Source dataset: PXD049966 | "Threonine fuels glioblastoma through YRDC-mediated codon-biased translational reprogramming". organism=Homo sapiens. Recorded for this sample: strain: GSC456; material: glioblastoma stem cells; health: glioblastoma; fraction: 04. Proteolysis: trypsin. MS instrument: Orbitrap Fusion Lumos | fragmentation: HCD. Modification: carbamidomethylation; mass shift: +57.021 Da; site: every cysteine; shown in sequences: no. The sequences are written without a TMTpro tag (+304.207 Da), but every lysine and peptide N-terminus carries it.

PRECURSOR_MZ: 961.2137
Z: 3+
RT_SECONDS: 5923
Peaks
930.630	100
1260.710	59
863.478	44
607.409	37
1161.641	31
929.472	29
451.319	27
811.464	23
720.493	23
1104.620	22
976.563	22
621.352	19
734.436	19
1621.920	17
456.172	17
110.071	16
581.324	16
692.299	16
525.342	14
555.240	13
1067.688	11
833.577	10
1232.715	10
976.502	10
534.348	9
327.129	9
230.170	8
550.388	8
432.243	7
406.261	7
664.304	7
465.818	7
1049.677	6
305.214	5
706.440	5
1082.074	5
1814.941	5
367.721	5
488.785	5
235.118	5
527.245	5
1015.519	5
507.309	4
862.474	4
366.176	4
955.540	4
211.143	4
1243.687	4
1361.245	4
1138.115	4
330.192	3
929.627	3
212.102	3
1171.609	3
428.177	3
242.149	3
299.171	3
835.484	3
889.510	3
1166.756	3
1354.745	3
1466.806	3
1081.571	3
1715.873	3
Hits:
  TTNIELQGVPNDEVHPLLGVK	high, 99%
Modifications: only the fixed ones
Chemical formula: C116[13C]14H215N29[15N]4O39
Mass error: -0.5 ppm
Bonds covered: 17 of 20
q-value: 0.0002
Protein's organism: Homo sapiens
Observed mass: 2880.619 Da
Assigned peaks:
110.071 → imm. H
211.143 → internal-PL
212.102 → internal-PN
235.118 → internal-HP
242.149 → internal-LQ
299.171 → internal-LQG
305.214 → whole tag
327.129 → internal-PND
366.176 → internal-EVH
406.261 → b1
451.319 → y1
456.172 → internal-PNDE
465.818 → y6++
507.309 → b2
534.348 → y7++
550.388 → y2
555.240 → internal-PNDEV
607.409 → y3
621.352 → b3
692.299 → internal-PNDEVH
706.440 → a4
720.493 → y4
734.436 → b4
811.464 → y12++
833.577 → y5
835.484 → a5
863.478 → b5
889.510 → y14++
930.630 → y6
955.540 → precursor-NH3+++
976.502 → b15++
976.563 → b6
1067.688 → y7
1081.571 → b17++
1082.074 → b17++ isotope
1104.620 → b7
1138.115 → b18++
1161.641 → b8
1166.756 → y8
1232.715 → a9
1243.687 → b9-NH3
1260.710 → b9
1621.920 → y12
1715.873 → b13
1814.941 → b14